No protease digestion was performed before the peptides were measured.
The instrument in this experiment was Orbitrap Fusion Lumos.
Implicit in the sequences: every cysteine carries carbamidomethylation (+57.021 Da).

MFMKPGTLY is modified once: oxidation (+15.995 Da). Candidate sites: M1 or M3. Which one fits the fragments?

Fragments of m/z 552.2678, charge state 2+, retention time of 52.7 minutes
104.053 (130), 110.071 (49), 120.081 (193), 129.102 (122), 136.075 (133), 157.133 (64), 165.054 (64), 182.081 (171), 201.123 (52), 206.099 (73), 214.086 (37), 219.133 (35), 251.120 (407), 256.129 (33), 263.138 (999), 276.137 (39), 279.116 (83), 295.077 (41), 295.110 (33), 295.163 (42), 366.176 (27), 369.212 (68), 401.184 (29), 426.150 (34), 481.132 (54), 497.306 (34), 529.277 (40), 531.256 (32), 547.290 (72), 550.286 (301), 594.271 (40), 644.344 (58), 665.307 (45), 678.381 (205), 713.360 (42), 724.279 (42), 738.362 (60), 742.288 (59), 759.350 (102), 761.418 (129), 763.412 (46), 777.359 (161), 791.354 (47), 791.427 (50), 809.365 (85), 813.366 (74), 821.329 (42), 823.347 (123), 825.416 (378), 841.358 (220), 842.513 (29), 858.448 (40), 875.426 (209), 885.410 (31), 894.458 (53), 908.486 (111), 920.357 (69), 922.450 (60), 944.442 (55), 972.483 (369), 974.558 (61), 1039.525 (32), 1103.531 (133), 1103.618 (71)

Site assignment: M3 (MFM[Oxidation]KPGTLY). b_2 at 279.116, y_7 at 825.416 and y_8 at 972.483: consistent with M3, not with M1.

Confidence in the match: high, 99%
Ion assignments:
ion	m/z
y_1	182.08
y_2	295.16
y_5	550.29
y_6	678.38
y_7	825.42
y_8	972.48
b_2	279.12
b_3	426.15
b_7	809.37
b_8	922.45
y_7-CH4SO	761.42
y_8-CH4SO	908.49
b_7-H2O	791.35
b_8-CH4SO	858.45
a_2	251.12
a_8	894.46
PGT internal	256.13
PGTL internal	369.21
immonium M	104.05
immonium F	120.08
immonium Y	136.08